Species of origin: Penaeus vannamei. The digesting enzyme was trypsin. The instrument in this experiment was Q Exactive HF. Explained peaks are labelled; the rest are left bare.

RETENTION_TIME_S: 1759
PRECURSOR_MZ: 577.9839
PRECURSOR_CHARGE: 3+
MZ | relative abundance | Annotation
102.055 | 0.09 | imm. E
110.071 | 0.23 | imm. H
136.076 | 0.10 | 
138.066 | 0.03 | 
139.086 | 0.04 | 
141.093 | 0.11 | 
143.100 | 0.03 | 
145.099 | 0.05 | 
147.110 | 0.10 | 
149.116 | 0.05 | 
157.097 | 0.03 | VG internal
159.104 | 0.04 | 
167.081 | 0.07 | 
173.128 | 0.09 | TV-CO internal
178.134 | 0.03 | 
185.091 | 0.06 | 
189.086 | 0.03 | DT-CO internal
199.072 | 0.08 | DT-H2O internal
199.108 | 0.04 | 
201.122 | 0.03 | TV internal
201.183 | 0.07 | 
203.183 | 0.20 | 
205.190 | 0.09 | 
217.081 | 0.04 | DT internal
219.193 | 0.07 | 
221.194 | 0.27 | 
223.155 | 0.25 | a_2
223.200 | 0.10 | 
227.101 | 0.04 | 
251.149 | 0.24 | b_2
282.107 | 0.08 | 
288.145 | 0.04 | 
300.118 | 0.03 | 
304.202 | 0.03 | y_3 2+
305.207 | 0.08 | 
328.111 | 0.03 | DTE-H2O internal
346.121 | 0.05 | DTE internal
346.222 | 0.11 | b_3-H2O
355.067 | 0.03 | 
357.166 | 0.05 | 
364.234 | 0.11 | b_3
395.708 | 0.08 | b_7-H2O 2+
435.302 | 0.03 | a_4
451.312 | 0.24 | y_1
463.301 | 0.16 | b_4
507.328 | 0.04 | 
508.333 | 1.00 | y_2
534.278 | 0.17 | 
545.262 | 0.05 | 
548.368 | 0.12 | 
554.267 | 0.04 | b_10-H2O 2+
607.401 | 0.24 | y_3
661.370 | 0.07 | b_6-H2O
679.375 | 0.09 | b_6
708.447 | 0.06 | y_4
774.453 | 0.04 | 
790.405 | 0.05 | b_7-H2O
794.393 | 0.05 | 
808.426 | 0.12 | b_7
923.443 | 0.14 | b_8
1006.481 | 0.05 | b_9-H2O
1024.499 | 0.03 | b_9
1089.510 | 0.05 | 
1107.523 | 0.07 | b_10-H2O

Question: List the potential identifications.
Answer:
1. HILVDTEDTTVGK(+304.21) (almost certain)

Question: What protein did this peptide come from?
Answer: VCBS repeat-containing protein (C7M84_000902, A0A423TV81), residues 356 to 368.

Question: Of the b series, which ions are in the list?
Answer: b2, b3, b4, b6, b7, b8 and b9.

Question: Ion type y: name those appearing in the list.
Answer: y1, y2, y3 and y4.

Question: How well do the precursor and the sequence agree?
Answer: The calculated m/z equals 577.9859; accordingly, the error equals -3.4 ppm.